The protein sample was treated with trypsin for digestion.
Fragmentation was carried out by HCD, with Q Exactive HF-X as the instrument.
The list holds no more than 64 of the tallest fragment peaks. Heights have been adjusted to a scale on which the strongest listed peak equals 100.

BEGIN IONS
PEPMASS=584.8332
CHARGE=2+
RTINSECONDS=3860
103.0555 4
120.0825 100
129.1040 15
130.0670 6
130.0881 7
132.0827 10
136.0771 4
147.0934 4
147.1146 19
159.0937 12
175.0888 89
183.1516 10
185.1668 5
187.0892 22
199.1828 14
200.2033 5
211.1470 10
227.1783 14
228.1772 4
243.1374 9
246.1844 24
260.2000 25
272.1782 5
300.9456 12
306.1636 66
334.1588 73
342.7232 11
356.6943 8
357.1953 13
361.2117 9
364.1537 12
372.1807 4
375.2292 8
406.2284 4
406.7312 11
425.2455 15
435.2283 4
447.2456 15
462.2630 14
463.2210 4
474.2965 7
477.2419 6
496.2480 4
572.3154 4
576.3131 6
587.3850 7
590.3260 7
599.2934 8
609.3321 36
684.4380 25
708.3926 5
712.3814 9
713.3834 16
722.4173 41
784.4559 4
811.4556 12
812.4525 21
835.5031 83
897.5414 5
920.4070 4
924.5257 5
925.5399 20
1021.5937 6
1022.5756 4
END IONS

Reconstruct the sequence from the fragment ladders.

Neutral precursor mass: 1167.652 Da, from m/z 584.8332 at charge 2+.

y ions: C-terminus first, starting mass water plus a proton (19.018):
y1 147.1146: +128.0968 = K
y2 246.1844: +99.0698 = V
y3 361.2117: +115.0273 = D
y4 462.2630: +101.0513 = T
y5 609.3321: +147.0691 = F
y6 722.4173: +113.0852 = L/I
y7 835.5031: +113.0858 = L/I
y8 1021.5937: +186.0906 = W
Subtract the last y ion from the whole peptide (MH+): 147.07 = F

The b ladder begins at 1.007 (a proton) and is read from the N-terminus:
b2 334.1588: +333.1515 = a gap that could be F + W
b3 447.2456: +113.0868 = L/I

The peptide matched here is FWLIFTDVK; its mass is calculated as 1167.633 Da. The ladders do not distinguish L from I.

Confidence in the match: confident
Assigned peaks: 147.1146 [y1], 246.1844 [y2], 361.2117 [y3], 462.2630 [y4], 609.3321 [y5], 722.4173 [y6], 835.5031 [y7], 1021.5937 [y8], 334.1588 [b2], 447.2456 [b3], 129.1040 [y1-H2O], 130.0881 [y1-NH3], 306.1636 [a2], 576.3131 [parent-NH3²⁺], 199.1828 [internal LI-CO], 227.1783 [internal LI], 364.1537 [internal FTD], 463.2210 [internal FTDV], 477.2419 [internal IFTD], 120.0825 [Imm-F], 159.0937 [Imm-W]